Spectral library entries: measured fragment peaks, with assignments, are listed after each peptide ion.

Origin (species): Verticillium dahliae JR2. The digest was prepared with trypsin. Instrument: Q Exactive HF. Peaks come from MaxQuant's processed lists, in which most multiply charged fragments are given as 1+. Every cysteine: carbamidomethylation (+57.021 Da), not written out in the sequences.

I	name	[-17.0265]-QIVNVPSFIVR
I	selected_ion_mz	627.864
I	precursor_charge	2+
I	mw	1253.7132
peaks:
169.097: 35
175.119: 68 [y1]
186.124: 104 [int VN-CO]
197.128: 35 [a2]
214.119: 328 [int VN]
223.335: 14
238.140: 19
268.166: 71
274.188: 27 [y2]
296.197: 41 [a3]
324.192: 145 [b3]
332.162: 27 [int PSF]
387.270: 19 [y3]
393.213: 83
410.236: 40 [a4]
417.249: 18
438.234: 118 [b4]
445.243: 19 [int PSFI]
492.280: 28
509.306: 18 [a5]
534.340: 18 [y4]
537.304: 145 [b5]
621.372: 55 [y5]
701.398: 24 [y6-NH3]
718.425: 999 [y6]
817.493: 66 [y7]
914.510: 19 [y8-NH3]
931.537: 82 [y8]
Chance of being right: 99%

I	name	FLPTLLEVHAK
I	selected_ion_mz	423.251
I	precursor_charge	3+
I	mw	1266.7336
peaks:
101.071: 24
102.056: 26 [imm. E]
110.072: 94 [imm. H]
120.081: 999 [imm. F]
126.092: 16
129.102: 101 [y1-H2O]
130.087: 28 [y1-NH3]
134.993: 15
136.076: 31
143.118: 24
145.049: 25
147.113: 90 [y1]
155.081: 20
171.113: 253 [int PT-CO]
175.119: 27
181.097: 157 [int PT-H2O]
183.150: 20 [int LP-CO]
187.144: 129 [int TL-CO]
197.127: 21 [int TL-H2O]
199.108: 182 [int PT]
199.180: 52 [int LL-CO]
209.103: 57 [int HA]
211.144: 15 [int LP]
215.139: 52 [int TL]
218.150: 83 [y2]
227.175: 19 [int LL]
227.642: 51 [y4(2+)]
233.165: 693 [a2]
237.133: 20 [int VH]
243.134: 19 [int LE]
261.160: 123 [b2]
294.181: 109 [int LPT-H2O]
308.171: 19 [int VHA]
309.677: 19
312.191: 88 [int LPT]
330.532: 14
337.198: 15 [y3-H2O]
352.222: 25
355.209: 190 [y3]
358.739: 69
395.725: 19
408.761: 54
437.218: 20 [int EVHA]
454.279: 99 [y4]
455.775: 15 [y8(2+)]
457.277: 15
479.261: 16 [int LEVH]
484.321: 22
506.335: 20
550.299: 17
554.323: 23
565.305: 24 [y5-H2O]
583.323: 149 [y5]
597.412: 18
619.417: 24
635.376: 14
663.380: 29
696.403: 222 [y6]
716.468: 16
731.422: 26
731.430: 62
809.489: 182 [y7]
910.536: 220 [y8]
1007.588: 164 [y9]
Chance of being right: 99%